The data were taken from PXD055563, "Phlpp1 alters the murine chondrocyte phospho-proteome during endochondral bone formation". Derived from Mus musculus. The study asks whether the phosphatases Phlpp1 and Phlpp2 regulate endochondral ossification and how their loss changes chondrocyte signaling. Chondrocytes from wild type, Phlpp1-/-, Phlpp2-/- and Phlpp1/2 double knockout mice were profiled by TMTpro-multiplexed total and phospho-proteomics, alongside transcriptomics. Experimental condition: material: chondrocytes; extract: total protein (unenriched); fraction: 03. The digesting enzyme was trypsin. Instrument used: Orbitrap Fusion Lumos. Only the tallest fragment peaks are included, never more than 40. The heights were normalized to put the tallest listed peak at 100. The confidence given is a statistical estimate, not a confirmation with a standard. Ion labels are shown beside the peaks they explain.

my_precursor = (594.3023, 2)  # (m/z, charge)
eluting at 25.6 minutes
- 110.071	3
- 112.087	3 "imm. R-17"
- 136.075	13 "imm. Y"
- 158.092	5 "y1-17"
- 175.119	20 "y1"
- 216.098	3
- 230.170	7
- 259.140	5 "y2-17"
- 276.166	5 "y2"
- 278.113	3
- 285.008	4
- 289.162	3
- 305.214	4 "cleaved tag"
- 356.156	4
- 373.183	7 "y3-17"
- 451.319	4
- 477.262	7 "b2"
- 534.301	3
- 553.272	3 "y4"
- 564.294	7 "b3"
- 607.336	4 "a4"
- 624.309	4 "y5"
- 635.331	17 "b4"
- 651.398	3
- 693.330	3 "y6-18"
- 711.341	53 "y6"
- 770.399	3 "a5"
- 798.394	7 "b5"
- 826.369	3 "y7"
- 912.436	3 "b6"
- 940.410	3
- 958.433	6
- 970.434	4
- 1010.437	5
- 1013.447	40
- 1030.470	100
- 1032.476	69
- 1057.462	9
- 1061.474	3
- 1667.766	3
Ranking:
- [TMTpro]-GDSAYNTR 99%
PTMs: a TMTpro tag on the N-terminus; Calculated monoisotopic mass: 1186.5903 Da; Precursor error: -0.2 ppm; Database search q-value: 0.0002; From protein: Integrin alpha-1 (Itga1, Q3V3R4); Protein's organism: Mus musculus